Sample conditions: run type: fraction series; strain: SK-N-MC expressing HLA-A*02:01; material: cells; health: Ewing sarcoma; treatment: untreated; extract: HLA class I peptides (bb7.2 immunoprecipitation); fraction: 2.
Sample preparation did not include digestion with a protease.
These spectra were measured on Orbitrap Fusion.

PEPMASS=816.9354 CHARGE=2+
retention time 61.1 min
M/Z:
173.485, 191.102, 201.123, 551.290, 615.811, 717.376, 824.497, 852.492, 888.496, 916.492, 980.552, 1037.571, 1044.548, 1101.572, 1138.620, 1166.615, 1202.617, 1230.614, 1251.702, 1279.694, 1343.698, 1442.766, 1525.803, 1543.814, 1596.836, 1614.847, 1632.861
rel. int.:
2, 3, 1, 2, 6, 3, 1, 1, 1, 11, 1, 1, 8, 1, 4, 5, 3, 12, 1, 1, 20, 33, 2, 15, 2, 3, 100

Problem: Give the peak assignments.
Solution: 191.102 y2 +TA, 717.376 y7, 916.492 b8, 1044.548 b9 +Q, 1101.572 b10 +G, 551.290 b10^2, 1230.614 b11 +E, 615.811 b11^2, 1343.698 b12 +L, 1442.766 b13 +V, 1543.814 b14 +T, 852.492 b8-CH4SO, 980.552 b9-CH4SO, 1037.571 b10-CH4SO, 1166.615 b11-CH4SO, 1279.694 b12-CH4SO, 1525.803 b14-H2O, 888.496 a8, 1202.617 a11, 1632.861 prec, 201.123 int. SL

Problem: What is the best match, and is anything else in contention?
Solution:
1. VVM[+15.9949]DRSLVQGELVTA (99%)

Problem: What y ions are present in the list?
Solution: y2 and y7.

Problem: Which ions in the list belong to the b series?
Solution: b8, b9, b10, b11, b12, b13 and b14.